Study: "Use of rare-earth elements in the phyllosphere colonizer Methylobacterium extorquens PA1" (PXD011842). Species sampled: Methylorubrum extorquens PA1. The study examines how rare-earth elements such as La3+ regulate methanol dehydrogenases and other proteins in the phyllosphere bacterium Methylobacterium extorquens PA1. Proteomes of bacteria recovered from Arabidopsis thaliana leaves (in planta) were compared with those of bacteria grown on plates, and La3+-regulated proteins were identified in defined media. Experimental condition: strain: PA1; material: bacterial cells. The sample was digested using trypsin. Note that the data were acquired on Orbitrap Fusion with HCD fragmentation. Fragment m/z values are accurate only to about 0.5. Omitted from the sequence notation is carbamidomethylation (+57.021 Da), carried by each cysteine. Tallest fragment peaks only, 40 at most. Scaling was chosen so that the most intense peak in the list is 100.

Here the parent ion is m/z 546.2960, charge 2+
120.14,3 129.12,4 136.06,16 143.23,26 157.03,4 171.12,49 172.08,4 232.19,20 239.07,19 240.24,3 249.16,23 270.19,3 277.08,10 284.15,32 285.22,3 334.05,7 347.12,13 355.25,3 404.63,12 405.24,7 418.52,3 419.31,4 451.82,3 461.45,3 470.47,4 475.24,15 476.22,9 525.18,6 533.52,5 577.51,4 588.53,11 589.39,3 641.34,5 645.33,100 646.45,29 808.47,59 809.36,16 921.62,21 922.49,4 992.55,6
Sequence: VALYGLQDGR
Estimated confidence: 99%
Chemical formula: C48H78N14O15; Calculated mass: 1090.5771 Da; Error: +0.3 ppm; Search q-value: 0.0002; Protein: Cell envelope protein SmpA (BK022_07570, A0A1S1P753); Protein positions: 108-117; Measured neutral mass: 1090.577 Da; Stretches of unproven order: G5-L6, G9-R10
Assignments: 136.06 immonium Y | 143.23 a2 | 157.03 y1-H2O | 171.12 b2 | 232.19 y2 | 284.15 b3 | 347.12 y3 | 404.63 y7(2+) | 419.31 a4 | 461.45 y8(2+) | 475.24 y4 | 645.33 y6 | 646.45 y6 iso1 | 808.47 y7 | 809.36 y7 iso1 | 921.62 y8 | 922.49 y8 iso1 | 992.55 y9